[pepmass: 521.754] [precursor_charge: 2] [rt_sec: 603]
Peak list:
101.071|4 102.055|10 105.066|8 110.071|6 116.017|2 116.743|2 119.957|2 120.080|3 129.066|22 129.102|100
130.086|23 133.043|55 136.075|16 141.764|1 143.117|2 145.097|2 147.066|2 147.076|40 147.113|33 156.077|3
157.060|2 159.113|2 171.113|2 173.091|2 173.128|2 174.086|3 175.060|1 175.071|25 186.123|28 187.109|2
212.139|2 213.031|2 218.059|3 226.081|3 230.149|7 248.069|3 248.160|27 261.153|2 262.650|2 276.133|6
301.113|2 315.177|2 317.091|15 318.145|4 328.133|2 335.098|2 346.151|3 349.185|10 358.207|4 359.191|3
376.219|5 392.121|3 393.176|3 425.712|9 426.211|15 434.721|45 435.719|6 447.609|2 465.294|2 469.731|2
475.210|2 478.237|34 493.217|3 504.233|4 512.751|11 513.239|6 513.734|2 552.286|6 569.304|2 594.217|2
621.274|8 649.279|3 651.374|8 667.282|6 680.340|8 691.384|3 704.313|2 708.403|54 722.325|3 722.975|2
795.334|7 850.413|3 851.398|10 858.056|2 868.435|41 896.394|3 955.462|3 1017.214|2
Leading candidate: SSC(+57.02)GKFQTK
ID confidence: almost certain, 99%
PTMs: carbamidomethylation on C3
Molecular formula: C43H71N13O15S
Calculated mass: 1041.4913 Da
Cleavages seen: 7 of 8
Source protein: ATP-dependent RNA helicase DDX24 (DDX24, Q9GZR7)
Order not fixed by the main ion series: K5-F6
Labelled peaks:
| m/z | ion |
|---|---|
| 101.071 | imm(Q) |
| 120.080 | imm(F) |
| 129.102 | y1-H2O |
| 130.086 | y1-NH3 |
| 133.043 | imm(C(cam)) |
| 147.076 | a2 |
| 147.113 | y1 |
| 157.060 | b2-H2O |
| 175.071 | b2 |
| 186.123 | GK internal |
| 218.059 | C(+57.02)G internal |
| 230.149 | y2-H2O |
| 248.069 | SC(+57.02) internal |
| 248.160 | y2 |
| 276.133 | FQ internal |
| 317.091 | b3-H2O |
| 335.098 | b3 |
| 358.207 | y3-H2O |
| 359.191 | y3-NH3 |
| 376.219 | y3 |
| 392.121 | b4 |
| 425.712 | y7-H2O^2+ |
| 426.211 | y7-NH3^2+ |
| 434.721 | y7^2+ |
| 478.237 | y8^2+ |
| 512.751 | prec-H2O^2+ |
| 513.239 | prec-NH3^2+ |
| 649.279 | b6-H2O |
| 667.282 | b6 |
| 691.384 | y6-NH3 |
| 708.403 | y6 |
| 851.398 | y7-NH3 |
| 868.435 | y7 |
| 896.394 | b8 |
| 955.462 | y8 |

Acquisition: The material is from Homo sapiens. The sample: strain: SUP-B15; material: cells; extract: HLA class I bound peptides (immunoprecipitation); method: Q Exactive. Fragmentation technique: HCD.